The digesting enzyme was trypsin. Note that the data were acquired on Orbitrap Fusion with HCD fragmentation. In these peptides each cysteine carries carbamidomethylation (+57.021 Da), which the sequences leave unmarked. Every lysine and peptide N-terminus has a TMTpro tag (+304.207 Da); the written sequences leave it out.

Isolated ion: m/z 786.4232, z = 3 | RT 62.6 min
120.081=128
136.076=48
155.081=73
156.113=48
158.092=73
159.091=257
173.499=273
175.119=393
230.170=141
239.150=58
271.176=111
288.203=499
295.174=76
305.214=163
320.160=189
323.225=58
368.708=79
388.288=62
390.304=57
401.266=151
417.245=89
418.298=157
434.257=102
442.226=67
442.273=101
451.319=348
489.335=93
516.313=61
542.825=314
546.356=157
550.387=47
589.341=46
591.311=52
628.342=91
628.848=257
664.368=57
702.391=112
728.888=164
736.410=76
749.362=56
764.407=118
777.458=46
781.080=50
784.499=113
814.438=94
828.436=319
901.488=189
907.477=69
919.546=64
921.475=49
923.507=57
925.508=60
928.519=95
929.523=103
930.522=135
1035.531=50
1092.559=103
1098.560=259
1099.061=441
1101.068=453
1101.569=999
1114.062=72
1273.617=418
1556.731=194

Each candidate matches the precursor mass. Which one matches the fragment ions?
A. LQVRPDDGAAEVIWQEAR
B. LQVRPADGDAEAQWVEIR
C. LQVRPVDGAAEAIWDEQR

B - LQVRPADGDAEAQWVEIR. Match counts for b and y ions: 10 for A, 20 for B and 5 for C.

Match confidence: firm
Matched peaks: 1101.569 is y9, 288.203 is y2, 1273.617 is y11, 175.119 is y1, 828.436 is b13++, 542.825 is b7++, 159.091 is immonium W, 628.848 is b9++, 1556.731 is y14, 901.488 is y7, 728.888 is b11++, 305.214 is whole tag, 546.356 is b2, 418.298 is b1, 401.266 is b4++, 764.407 is b12++, 784.499 is b4-NH3, 702.391 is y5, 271.176 is y2-NH3, 417.245 is y3, 158.092 is y1-NH3, 516.313 is y4, 664.368 is b10++, 390.304 is a1, 1035.531 is b16++, 921.475 is b14++